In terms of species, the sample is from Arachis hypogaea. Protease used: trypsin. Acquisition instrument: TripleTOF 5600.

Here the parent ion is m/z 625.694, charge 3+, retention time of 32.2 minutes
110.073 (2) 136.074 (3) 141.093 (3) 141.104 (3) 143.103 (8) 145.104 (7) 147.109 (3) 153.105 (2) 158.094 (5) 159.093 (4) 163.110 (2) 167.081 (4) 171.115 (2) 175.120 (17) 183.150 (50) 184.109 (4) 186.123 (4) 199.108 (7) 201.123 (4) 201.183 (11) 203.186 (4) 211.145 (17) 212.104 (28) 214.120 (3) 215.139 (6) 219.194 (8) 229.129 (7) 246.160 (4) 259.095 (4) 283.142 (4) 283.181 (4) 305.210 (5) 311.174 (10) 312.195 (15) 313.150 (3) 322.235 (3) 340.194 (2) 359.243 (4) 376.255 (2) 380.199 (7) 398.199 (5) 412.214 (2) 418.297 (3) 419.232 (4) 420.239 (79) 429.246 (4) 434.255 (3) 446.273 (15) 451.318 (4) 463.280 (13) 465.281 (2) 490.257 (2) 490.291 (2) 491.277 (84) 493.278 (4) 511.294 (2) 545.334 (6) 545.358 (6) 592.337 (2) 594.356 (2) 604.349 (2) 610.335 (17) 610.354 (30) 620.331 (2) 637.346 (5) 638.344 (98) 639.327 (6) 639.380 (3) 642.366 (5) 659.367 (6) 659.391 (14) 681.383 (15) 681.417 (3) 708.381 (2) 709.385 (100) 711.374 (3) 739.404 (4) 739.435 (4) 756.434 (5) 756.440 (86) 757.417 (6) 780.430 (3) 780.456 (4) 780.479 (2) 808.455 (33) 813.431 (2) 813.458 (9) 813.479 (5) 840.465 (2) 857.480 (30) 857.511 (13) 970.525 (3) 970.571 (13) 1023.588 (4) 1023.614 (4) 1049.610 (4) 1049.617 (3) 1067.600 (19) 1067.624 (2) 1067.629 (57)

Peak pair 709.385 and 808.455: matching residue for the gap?
Gap 99.070: valine (V), residue mass 99.068.

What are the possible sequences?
{"(itraq8)-DAFAVPITPNVSLAR": 0.99}

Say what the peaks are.
175.120  y(1)
246.160  y(2)
359.243  y(3)
446.273  y(4)
545.334  y(5)
659.391  y(6)
756.434  y(7)
857.480  y(8)
429.246  y(8) 2+
970.571  y(9)
1067.624  y(10)
420.239  b(1)
491.277  b(2)
638.344  b(3)
709.385  b(4)
808.455  b(5)
158.094  y(1)-NH3
229.129  y(2)-NH3
642.366  y(6)-NH3
739.404  y(7)-NH3
840.465  y(8)-NH3
1049.610  y(10)-H2O
620.331  b(3)-H2O
463.280  a(2)
610.354  a(3)
780.456  a(5)
171.115  AV internal
183.150  PI-CO internal
184.109  PN-CO internal
186.123  NV-CO internal
199.108  TP internal
201.123  SL internal
211.145  PI internal
212.104  PN internal
214.120  NV internal
215.139  IT internal
311.174  PNV internal
312.195  PIT internal
313.150  TPN internal

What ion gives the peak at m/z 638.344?
The ion b(3) accounts for m/z 638.344: the first 3 residues (DAF), charge 1+.

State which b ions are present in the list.
b1, b2, b3, b4 and b5.

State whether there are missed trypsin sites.
Count: 0.

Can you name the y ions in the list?
y1, y2, y3, y4, y5, y6, y7, y8, y9 and y10.